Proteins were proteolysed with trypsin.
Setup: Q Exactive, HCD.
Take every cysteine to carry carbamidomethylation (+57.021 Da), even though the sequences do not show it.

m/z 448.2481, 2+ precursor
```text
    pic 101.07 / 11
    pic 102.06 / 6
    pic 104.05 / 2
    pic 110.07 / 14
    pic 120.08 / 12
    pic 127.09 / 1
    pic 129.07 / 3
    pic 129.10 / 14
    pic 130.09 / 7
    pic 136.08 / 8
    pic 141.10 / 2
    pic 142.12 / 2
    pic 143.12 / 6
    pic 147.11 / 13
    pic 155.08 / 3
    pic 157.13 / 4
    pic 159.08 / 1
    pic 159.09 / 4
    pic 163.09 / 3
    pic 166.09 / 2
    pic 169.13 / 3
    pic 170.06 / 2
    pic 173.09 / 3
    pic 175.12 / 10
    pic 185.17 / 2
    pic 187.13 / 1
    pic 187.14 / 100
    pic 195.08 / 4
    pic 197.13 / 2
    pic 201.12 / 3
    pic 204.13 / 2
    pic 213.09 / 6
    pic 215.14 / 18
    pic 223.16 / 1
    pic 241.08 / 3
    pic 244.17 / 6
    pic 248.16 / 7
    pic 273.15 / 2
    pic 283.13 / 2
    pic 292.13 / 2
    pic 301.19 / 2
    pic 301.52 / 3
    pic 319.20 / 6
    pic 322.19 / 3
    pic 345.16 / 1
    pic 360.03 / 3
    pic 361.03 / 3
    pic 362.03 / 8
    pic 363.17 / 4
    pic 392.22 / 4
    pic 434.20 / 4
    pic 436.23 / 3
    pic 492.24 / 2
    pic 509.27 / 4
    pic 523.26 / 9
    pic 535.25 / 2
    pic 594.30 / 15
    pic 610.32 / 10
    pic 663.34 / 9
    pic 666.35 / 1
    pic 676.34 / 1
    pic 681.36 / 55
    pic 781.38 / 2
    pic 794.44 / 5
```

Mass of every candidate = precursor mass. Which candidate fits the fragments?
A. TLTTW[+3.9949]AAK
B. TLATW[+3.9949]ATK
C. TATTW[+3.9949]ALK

Answer: B
Counting the matched b and y ions gives 4 for A, 8 for B and 3 for C.

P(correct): 90%
Assigned peaks:
m/z 129.10: y1-H2O
m/z 130.09: y1-NH3
m/z 147.11: y1
m/z 155.08: int(AT-H2O)
m/z 159.09: imm W
m/z 173.09: int(AT)
m/z 187.14: a2
m/z 197.13: b2-H2O
m/z 215.14: b2
m/z 248.16: y2
m/z 292.13: int(TW[+3.9949])
m/z 301.19: y3-H2O
m/z 319.20: y3
m/z 345.16: int(ATW[+3.9949]-H2O)
m/z 363.17: int(ATW[+3.9949])
m/z 434.20: int(ATW[+3.9949]A)
m/z 492.24: y4-NH3
m/z 509.27: y4
m/z 610.32: y5
m/z 663.34: y6-H2O
m/z 681.36: y6
m/z 794.44: y7